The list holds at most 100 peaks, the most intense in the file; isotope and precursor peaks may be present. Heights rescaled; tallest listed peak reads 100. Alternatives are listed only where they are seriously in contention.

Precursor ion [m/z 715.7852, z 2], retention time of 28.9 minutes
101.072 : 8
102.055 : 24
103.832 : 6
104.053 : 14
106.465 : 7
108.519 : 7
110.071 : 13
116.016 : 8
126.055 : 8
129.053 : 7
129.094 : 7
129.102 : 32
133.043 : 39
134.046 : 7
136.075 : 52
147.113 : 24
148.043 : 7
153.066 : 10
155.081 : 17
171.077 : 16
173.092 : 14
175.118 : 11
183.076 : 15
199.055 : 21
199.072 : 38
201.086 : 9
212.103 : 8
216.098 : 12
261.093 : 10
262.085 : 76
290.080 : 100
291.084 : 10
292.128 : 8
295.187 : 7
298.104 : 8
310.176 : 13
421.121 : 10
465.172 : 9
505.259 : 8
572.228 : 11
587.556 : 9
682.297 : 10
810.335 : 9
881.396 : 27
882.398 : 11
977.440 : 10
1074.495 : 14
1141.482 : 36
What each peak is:
147.113  y(1) +K
310.176  y(2) +Y
682.297  y(5) +N[+0.9840]QE
881.396  y(7) +AQ
1141.482  y(9) +ME
290.080  b(2) +C[+57.0215]E
421.121  b(3) +M
129.102  y(1)-H2O
133.043  a(1)
262.085  a(2)
173.092  int(EA-CO)
183.076  int(EA-H2O)
201.086  int(EA)
101.072  Q immonium
102.055  E immonium
104.053  M immonium
136.075  Y immonium
134.046  a(1) 13C
291.084  b(2) 13C
882.398  y(7) 13C
Best candidate: C[+57.0215]EMEAQN[+0.9840]QEYK
Match confidence: 55%
Next best: C[+57.0215]EMEAQNQ[+0.9840]EYK, 35%; C[+57.0215]EMEAQ[+0.9840]NQEYK, 5%
Positional isomers that this scan does not fully resolve.
From protein: Keratin, type I cytoskeletal 15 (KRT15, P19012) | Organism: Homo sapiens | Observed mass: 1429.556 Da

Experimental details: Organism(s): Homo sapiens. Conditions of this sample: material: breast tumour tissue (FFPE) spiked with super-SILAC mix. The proteins were cleaved with trypsin. Fragmentation technique: HCD.